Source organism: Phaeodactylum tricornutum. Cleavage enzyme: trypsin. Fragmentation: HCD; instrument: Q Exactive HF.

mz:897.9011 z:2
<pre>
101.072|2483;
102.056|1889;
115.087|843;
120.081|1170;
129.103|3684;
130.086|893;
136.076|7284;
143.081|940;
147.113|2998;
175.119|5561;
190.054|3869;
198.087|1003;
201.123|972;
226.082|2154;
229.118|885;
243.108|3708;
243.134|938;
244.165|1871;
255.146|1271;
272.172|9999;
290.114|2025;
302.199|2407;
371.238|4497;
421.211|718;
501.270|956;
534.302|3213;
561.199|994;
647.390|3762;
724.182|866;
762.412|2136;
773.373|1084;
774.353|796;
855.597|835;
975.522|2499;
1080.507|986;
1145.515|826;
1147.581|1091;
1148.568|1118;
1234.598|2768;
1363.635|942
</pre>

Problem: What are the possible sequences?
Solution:
1) [+42.0106]-M[+15.9949]QNESGDNVDLYVPR, probability 99%

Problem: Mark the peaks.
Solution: 272.172 is y2; 136.076 is imm Y; 175.119 is y1; 371.238 is y3; 190.054 is b1; 647.390 is y5; 243.108 is internal-QN; 534.302 is y4; 1234.598 is y11; 975.522 is y8; 101.072 is imm Q; 762.412 is y6; 290.114 is a2; 102.056 is imm E; 255.146 is y2-NH3; 1147.581 is y10; 561.199 is b4; 201.123 is internal-DL-CO; 1363.635 is y12; 229.118 is internal-DL

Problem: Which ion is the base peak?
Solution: Peak m/z 272.172 -> y2: the last 2 residues (PR), charge 1+.